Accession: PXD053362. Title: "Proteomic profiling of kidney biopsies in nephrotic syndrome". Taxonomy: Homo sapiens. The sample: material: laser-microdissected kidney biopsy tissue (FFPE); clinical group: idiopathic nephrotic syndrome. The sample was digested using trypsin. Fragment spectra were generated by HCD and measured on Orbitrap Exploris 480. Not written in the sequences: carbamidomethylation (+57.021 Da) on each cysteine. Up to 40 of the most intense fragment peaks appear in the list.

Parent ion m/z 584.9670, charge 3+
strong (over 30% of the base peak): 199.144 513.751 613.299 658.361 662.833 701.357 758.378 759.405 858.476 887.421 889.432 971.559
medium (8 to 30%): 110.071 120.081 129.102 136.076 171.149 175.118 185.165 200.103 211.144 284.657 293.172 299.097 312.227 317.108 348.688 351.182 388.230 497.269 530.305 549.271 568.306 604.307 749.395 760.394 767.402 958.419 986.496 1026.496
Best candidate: QGTPLAQAVEGPSENVR - near certain, 99%
PTMs: none; Chemical formula: C73H121N23O27; Mass error: -0.6 ppm; Bond coverage: 9 of 16; Protein match: Cytochrome b-c1 complex subunit 1, mitochondrial (UQCRC1, P31930); Observed mass: 1751.879 Da; Residues the ladder does not order: Q1-L5, Q7-A8, S13-E14, N15-V16
Annotation:
| m/z | ion |
|---|---|
| 887.421 | y8 |
| 758.378 | y7 |
| 701.357 | y6 |
| 175.118 | y1 |
| 497.269 | b5 |
| 604.307 | y5 |
| 351.182 | y6++ |
| 986.496 | y9 |
| 749.395 | b8-H2O |
| 767.402 | b8 |
| 388.230 | y3 |
| 568.306 | b6 |